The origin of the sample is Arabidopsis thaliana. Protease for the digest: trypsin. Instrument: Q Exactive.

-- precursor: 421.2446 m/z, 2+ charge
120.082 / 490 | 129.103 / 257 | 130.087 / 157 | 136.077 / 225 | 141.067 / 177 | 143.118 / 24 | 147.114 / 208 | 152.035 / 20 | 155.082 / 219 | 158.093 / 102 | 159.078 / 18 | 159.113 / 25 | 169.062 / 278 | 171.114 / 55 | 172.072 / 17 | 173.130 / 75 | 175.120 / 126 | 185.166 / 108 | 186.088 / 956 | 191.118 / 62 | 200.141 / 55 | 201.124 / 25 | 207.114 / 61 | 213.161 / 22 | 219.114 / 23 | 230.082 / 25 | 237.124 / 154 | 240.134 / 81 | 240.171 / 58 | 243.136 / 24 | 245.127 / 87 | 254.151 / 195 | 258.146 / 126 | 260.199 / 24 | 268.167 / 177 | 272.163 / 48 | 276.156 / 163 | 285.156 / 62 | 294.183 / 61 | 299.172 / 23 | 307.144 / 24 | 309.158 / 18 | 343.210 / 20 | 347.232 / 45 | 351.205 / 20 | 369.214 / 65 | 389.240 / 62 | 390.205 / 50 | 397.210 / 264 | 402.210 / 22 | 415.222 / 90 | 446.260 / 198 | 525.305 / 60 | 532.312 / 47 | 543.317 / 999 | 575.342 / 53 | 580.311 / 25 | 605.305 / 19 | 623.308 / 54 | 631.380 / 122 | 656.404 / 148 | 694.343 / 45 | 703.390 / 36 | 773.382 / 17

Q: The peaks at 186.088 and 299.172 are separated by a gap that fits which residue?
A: A difference of 113.084 is observed; it matches leucine or isoleucine (L/I), residue mass 113.084.

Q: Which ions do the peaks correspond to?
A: 129.103 (y1-H2O+), 130.087 (y1-NH3+), 143.118 (internal GI-CO), 147.114 (y1+), 155.082 (internal PG), 158.093 (a2+), 169.062 (b2-NH3+), 171.114 (internal GI), 186.088 (b2+), 243.136 (internal IE), 258.146 (y2-H2O+), 268.167 (internal IPG), 272.163 (y5++), 276.156 (y2+), 299.172 (b3+), 389.240 (y3+), 397.210 (internal PGIE), 446.260 (y4+), 525.305 (y5-H2O+), 543.317 (y5+), 656.404 (y6+)

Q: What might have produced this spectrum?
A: ANIPGIEK (99%)

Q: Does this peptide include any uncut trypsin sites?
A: Zero.

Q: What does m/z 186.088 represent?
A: m/z 186.088 corresponds to b2+, i.e. the first 2 residues (AN), charge 1+.